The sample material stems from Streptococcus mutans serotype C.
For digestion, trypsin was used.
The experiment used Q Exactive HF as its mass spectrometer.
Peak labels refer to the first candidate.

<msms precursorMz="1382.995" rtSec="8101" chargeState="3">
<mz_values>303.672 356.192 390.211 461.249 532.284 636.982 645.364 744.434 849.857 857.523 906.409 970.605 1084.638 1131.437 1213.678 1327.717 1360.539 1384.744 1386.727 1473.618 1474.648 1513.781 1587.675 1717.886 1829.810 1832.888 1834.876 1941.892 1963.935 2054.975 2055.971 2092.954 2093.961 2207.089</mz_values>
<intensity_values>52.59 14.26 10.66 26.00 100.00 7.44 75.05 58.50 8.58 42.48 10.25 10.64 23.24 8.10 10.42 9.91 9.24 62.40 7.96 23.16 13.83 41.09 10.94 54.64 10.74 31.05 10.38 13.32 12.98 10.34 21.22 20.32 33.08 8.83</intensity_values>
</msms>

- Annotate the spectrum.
  390.211 [y3], 461.249 [y4], 532.284 [y5], 645.364 [y6], 744.434 [y7], 857.523 [y8], 970.605 [y9], 1084.638 [y10], 1213.678 [y11], 1327.717 [y12], 1384.744 [y13], 1513.781 [y14], 1717.886 [y16], 1832.888 [y17], 1963.935 [y18], 2092.954 [y19], 1131.437 [b12], 1360.539 [b14], 1473.618 [b15], 1587.675 [b16], 1941.892 [b19], 2054.975 [b20], 849.857 [b17-NH3^2], 906.409 [b18-NH3^2], 1834.876 [b35-H2O^2], 356.192 [LNQ internal], 2055.971 [b20+i], 2093.961 [y19+i]

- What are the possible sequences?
  GAGMGGGNDEREQTLNQLLIEMDGFEGNENIIVIAATNR
Confidence: 99%

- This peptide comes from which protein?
  ATP-dependent zinc metalloprotease FtsH (ftsH, A0AAX1K1F0), residues 295 to 333.

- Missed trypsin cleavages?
  1 found, after R11.

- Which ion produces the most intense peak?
  The m/z 532.284 peak is y5, meaning the last 5 residues (AATNR), charge 1+.